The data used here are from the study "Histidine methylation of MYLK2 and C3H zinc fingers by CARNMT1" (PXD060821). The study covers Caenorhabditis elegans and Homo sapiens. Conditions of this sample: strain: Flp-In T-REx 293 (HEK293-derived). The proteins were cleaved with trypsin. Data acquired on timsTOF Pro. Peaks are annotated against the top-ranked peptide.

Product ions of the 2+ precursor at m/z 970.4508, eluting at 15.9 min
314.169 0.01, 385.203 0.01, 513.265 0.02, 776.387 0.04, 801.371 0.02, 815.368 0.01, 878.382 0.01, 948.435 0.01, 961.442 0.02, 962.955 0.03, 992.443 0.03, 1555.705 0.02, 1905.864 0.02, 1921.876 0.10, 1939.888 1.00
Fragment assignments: prec 1939.888, y7 776.387, b5 513.265, prec-H2O²⁺ 961.442, y14 1555.705, b8 801.371, y16²⁺ 878.382, b9 948.435, b4 385.203, b3 314.169
Proposed peptide: LAEAQSNSFSESSELGQR
Reliability: probable
Calculated mass: 1938.8919 Da
Precursor error: -2.5 ppm
Explained intensity: 87%
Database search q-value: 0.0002
Residues the ladder does not order: L1-A2, S6-S8, S10-E11, S12-R18